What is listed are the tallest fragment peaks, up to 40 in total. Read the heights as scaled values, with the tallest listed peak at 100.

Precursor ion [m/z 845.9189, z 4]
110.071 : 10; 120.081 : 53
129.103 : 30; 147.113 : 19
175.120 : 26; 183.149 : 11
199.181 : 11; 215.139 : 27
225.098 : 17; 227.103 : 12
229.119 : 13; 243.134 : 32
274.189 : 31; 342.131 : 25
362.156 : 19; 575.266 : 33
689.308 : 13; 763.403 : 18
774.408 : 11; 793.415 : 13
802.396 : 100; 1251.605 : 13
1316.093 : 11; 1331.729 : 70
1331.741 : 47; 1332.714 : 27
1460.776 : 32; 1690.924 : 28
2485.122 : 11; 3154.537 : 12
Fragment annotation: 175.120 -> y_1, 274.189 -> y_2, 793.415 -> y_6, 1331.729 -> y_11, 1460.776 -> y_12, 225.098 -> b_2, 362.156 -> b_3, 575.266 -> b_5, 689.308 -> b_7, 802.396 -> b_8, 215.139 -> TL internal, 227.103 -> PE internal, 229.119 -> EV internal, 243.134 -> EL internal, 342.131 -> PED internal, 110.071 -> immonium H, 120.081 -> immonium F
ID: SHHNVGGLPEDM(ox)QFELIEPLNTLFKDEVR
Reliability: high
Formula: C149H230N40O48S; Calculated mass: 3379.6507 Da; Precursor error: -1.2 ppm; Explained intensity: 68%; Bond coverage: 10 of 28; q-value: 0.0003; Order taken from the database: S1-H2, N4-V5, P9-I17, P19-L23, F24-E27

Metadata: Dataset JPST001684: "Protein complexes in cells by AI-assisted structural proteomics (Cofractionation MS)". The sample is from Bacillus subtilis subsp. subtilis str. 168. Protease used: trypsin. Mass spectrometer: Q Exactive.